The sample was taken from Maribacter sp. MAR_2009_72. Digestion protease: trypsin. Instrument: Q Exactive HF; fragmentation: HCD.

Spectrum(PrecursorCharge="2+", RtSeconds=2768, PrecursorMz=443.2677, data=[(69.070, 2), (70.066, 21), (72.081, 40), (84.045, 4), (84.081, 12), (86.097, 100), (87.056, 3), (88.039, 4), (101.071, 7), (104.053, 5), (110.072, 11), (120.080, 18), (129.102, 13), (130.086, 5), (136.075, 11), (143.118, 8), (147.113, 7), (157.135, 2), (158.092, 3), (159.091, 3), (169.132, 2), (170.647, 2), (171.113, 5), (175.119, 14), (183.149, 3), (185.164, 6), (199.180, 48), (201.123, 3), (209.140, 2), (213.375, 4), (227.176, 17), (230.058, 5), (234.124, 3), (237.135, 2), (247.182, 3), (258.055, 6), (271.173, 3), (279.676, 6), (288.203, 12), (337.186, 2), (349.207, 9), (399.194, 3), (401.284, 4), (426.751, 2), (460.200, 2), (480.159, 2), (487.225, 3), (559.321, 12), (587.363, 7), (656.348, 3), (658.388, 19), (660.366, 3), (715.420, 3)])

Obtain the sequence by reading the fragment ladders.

The 2+ precursor at m/z 443.2677 corresponds to a neutral mass of 884.521 Da.

In the y series, reading runs from the C-terminus and begins at water plus a proton (19.018):
y1 175.119: +156.101 = R
y2 288.203: +113.084 = L/I
y3 401.284: +113.081 = L/I
y4 587.363: +186.079 = W
y5 715.420: +128.057 = Q
Final y -> MH+: 170.11 = maybe A + V, or G + L/I; order not shown

Putting the steps together: [170.11 Da]QWLLR. This is not a full sequence. Read L as L or I.

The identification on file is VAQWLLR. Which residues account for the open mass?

VA accounts for the 170.11 gap (calc. 170.106).
Its calculated mass is 884.523 Da, and the precursor gives 884.521.

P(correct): 0.99
Ion assignments: imm L/I 86.097 | internal-LL-28 199.180 | imm V 72.081 | internal-LL 227.176 | y1 175.119 | y2 288.203 | a2 143.118 | y4 587.363 | imm Q 101.071 | b2 171.113 | imm Q-17 84.045 | y3 401.284 | y1-17 158.092 | y5 715.420 | imm W 159.091 | a3 271.173